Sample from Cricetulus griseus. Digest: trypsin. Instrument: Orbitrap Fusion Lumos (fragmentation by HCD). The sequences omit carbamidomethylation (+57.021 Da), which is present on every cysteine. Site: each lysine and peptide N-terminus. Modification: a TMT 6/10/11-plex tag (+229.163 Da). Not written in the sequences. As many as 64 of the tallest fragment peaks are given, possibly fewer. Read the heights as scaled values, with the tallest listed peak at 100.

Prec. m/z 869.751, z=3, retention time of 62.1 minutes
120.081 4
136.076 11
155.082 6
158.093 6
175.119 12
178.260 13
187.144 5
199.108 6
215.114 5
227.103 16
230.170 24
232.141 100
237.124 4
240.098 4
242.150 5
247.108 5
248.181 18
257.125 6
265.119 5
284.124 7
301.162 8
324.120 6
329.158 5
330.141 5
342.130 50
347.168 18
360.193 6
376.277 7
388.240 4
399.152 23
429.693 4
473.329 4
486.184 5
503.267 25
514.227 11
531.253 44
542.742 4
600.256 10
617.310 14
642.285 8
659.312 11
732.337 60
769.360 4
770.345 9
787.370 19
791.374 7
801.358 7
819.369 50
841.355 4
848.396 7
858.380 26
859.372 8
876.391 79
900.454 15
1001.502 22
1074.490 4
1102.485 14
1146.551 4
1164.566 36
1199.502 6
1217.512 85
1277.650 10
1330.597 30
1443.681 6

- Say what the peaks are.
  {"y(1) +R": 175.119, "y(2) +G": 232.141, "y(3) +N[Deamidated]": 347.168, "y(5) +PS": 531.253, "y(6) +Q": 659.312, "y(7) +Q": 787.370, "y(8) +I": 900.454, "y(9) +T": 1001.502, "y(10) +Y": 1164.566, "y(11) +I": 1277.650, "b(2) +GT": 388.240, "b(3) +D": 503.267, "b(4) +N": 617.310, "b(5) +D": 732.337, "b(6) +S": 819.369, "b(7) +G": 876.391, "b(9) +PE": 1102.485, "b(10) +D": 1217.512, "b(11) +L": 1330.597, "b(12) +I": 1443.681, "y(1)-NH3": 158.093, "y(2)-NH3": 215.114, "y(3)-H2O": 329.158, "y(3)-NH3": 330.141, "y(5)-NH3": 514.227, "y(5)-H2O++": 257.125, "y(6)-NH3": 642.285, "y(7)-H2O": 769.360, "y(7)-NH3": 770.345, "y(10)-H2O": 1146.551, "b(6)-H2O": 801.358, "b(7)-H2O": 858.380, "b(7)-NH3": 859.372, "b(10)-H2O": 1199.502, "a(6)": 791.374, "a(7)": 848.396, "a(9)": 1074.490, "internal GP": 155.082, "internal PE-CO": 199.108, "internal PE": 227.103, "internal YT-CO": 237.124, "internal IQ": 242.150, "internal YT-H2O": 247.108, "internal YT": 265.119, "internal GPE": 284.124, "internal PED-H2O": 324.120, "internal PED": 342.130, "internal GPED": 399.152, "imm(Y)": 136.076, "cleaved tag": 230.170}

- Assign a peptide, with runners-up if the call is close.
    GTDNDSGPEDLIYTIQQPSN[Deamidated]GR: 99%

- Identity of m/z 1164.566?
  m/z: 1164.566 | Ion: y(10) | Description: the last 10 residues (YTIQQPSNGR), charge 1+

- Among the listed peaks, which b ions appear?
  b2, b3, b4, b5, b6, b7, b9, b10, b11 and b12.

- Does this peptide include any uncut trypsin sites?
  The peptide contains none.

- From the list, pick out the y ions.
  y1, y2, y3, y5, y6, y7, y8, y9, y10 and y11.